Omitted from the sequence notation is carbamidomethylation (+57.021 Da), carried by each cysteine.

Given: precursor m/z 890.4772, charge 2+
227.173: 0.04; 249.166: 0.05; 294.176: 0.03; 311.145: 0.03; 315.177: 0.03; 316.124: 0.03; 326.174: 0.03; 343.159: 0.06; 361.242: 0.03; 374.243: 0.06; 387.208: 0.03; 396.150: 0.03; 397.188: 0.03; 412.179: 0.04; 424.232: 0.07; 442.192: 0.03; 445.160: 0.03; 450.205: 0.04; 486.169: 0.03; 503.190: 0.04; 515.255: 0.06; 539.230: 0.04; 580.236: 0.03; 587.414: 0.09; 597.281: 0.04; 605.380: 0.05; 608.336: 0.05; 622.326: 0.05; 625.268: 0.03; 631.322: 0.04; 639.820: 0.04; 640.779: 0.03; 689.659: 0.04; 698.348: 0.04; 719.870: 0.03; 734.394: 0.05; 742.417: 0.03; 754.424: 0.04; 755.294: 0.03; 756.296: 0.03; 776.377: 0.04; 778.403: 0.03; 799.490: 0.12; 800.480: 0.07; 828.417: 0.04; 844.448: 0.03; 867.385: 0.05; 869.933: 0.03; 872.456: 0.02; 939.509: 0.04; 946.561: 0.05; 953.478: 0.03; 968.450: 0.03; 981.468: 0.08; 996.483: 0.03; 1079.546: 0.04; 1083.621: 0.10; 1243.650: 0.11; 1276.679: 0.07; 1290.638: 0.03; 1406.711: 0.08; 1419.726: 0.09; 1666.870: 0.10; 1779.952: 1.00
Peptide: ILFYCHFPDLLLTK, probability 0.99
Modified residues: only the fixed ones | Formula: C87H130N18O20S | Error: -1.7 ppm | Matched intensity: 53% | Protein: Alpha-1,3/1,6-mannosyltransferase ALG2 (ALG2, Q9H553) | Protein's organism: Homo sapiens | Order taken from the database: P8-D9, L12-K14
Interpreted peaks: 227.173 [b2]; 361.242 [y3]; 374.243 [b3]; 587.414 [y5]; 597.281 [b9^2]; 622.326 [y10^2]; 799.490 [y7]; 946.561 [y8]; 981.468 [b7]; 1083.621 [y9]; 1243.650 [y10]; 1406.711 [y11]; 1419.726 [b11]; 1666.870 [y13]; 1779.952 [precursor]

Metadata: The sample material stems from Homo sapiens. The digesting enzyme was trypsin. Acquired on timsTOF Pro. Peaks come from MaxQuant's processed lists, in which most multiply charged fragments are given as 1+.